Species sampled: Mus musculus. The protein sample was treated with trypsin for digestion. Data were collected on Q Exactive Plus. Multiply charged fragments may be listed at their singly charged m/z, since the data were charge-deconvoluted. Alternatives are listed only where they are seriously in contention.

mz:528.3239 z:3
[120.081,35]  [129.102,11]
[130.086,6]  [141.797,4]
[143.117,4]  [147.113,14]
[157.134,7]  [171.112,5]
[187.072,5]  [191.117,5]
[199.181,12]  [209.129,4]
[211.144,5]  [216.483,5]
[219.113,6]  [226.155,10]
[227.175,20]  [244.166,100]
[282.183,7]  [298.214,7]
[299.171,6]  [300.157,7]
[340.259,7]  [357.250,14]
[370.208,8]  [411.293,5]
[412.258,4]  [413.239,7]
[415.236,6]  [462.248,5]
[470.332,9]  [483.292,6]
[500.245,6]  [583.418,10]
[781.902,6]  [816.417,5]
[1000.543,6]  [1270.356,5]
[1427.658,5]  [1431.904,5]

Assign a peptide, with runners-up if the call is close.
{"LGIQAFADALLIIPK": "99%"}

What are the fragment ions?
mz,ion
120.081,imm(F)
129.102,y(1)-H2O
130.086,y(1)-NH3
143.117,a(2)
147.113,y(1)
171.112,b(2)
187.072,internal AD
191.117,internal AF-CO
199.181,internal LL-CO
211.144,internal IP
219.113,internal AF
226.155,y(2)-H2O
227.175,internal LL
244.166,y(2)
298.214,internal ALL
299.171,internal GIQ
300.157,internal DAL
340.259,internal LLI
357.250,y(3)
370.208,internal GIQA
411.293,internal ALLI
412.258,b(4)
413.239,internal DALL
470.332,y(4)
483.292,b(5)
583.418,y(5)
816.417,b(8)
1000.543,b(10)

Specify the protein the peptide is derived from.
T-complex protein 1 subunit zeta-2 (Cct6b, Q61390), residues 435 to 449.

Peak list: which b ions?
b2, b4, b5, b8 and b10.

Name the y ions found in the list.
y1, y2, y3, y4 and y5.